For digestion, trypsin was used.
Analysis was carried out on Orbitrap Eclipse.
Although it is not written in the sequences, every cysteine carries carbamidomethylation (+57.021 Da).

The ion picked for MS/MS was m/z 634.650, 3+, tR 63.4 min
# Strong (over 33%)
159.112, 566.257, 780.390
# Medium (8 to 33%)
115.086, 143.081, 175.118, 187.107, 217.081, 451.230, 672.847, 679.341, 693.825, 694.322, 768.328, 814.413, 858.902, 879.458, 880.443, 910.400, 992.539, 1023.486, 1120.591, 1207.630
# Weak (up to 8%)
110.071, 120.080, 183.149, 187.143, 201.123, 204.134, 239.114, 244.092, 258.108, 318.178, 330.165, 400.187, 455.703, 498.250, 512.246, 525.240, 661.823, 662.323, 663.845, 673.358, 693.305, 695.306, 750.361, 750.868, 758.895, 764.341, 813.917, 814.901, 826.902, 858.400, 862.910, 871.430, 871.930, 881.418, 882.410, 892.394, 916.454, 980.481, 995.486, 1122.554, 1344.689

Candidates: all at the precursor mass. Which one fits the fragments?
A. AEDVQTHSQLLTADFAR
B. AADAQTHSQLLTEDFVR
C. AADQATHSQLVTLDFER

C, i.e. AADQATHSQLVTLDFER. The matched b and y ions number 2 for A, 15 for B and 21 for C.

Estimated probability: 99%
Fragment assignments: y1 (175.118), y3 (451.230), y4 (566.257), y5 (679.341), y6 (780.390), y7 (879.458), y8 (992.539), y9 (1120.591), y10 (1207.630), y11 (1344.689), y11^2 (672.847), y13^2 (758.895), y15^2 (880.443), b2 (143.081), b3 (258.108), b7 (695.306), b9 (910.400), b9^2 (455.703), b10 (1023.486), b10^2 (512.246), b11 (1122.554), y11-H2O^2 (663.845), y14-H2O^2 (813.917), y14-NH3^2 (814.413), y15-H2O^2 (871.430), y15-NH3^2 (871.930), b8-H2O (764.341), b9-H2O (892.394), a2 (115.086), a9 (882.410), a10 (995.486), internal VT (201.123), internal TH (239.114), internal DQ (244.092), internal TLD (330.165), imm. H (110.071), imm. F (120.080)